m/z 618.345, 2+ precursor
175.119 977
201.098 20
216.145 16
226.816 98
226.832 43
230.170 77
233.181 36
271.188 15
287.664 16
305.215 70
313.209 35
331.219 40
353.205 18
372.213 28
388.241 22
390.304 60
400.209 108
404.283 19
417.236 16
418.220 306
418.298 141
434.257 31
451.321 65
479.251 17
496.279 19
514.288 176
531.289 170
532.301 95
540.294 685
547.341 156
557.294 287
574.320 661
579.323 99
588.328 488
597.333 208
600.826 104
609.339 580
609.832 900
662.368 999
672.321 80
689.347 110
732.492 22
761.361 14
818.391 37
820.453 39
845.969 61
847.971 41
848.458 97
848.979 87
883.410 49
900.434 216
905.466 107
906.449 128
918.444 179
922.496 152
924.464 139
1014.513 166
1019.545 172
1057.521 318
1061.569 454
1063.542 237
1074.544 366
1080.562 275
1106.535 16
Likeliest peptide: (+304.21)-LEDWGRR, high, 99%
PTMs: a TMTpro tag on the N-terminus
Elemental formula: C48[13C]7H87N15[15N]2O15
Calculated mass: 1234.6743 Da
Intensity explained: 52%
Bonds covered: 6 of 6
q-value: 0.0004
Precursor neutral mass: 1234.675 Da
Residues whose order the peaks leave open: none
Annotation:
175.119 977 y1
201.098 20 unassigned
216.145 16 unassigned
226.816 98 unassigned
226.832 43 unassigned
230.170 77 unassigned
233.181 36 unassigned
271.188 15 unassigned
287.664 16 y4++
305.215 70 tag ion
313.209 35 y2-H2O
331.219 40 y2
353.205 18 unassigned
372.213 28 unassigned
388.241 22 y3
390.304 60 a1
400.209 108 int. WGR
404.283 19 unassigned
417.236 16 unassigned
418.220 306 unassigned
418.298 141 b1
434.257 31 unassigned
451.321 65 unassigned
479.251 17 unassigned
496.279 19 unassigned
514.288 176 unassigned
531.289 170 b6++
532.301 95 unassigned
540.294 685 unassigned
547.341 156 b2
557.294 287 y4-NH3
574.320 661 y4
579.323 99 unassigned
588.328 488 unassigned
597.333 208 unassigned
600.826 104 unassigned
609.339 580 precursor-H2O++
609.832 900 precursor-NH3++
662.368 999 b3
672.321 80 y5-NH3
689.347 110 y5
732.492 22 unassigned
761.361 14 unassigned
818.391 37 y6
820.453 39 unassigned
845.969 61 unassigned
847.971 41 unassigned
848.458 97 unassigned
848.979 87 unassigned
883.410 49 unassigned
900.434 216 unassigned
905.466 107 b5
906.449 128 unassigned
918.444 179 unassigned
922.496 152 unassigned
924.464 139 unassigned
1014.513 166 unassigned
1019.545 172 unassigned
1057.521 318 unassigned
1061.569 454 b6
1063.542 237 unassigned
1074.544 366 unassigned
1080.562 275 unassigned
1106.535 16 unassigned

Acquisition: The peptides come from proteins digested with trypsin. Data were collected on Orbitrap Fusion Lumos.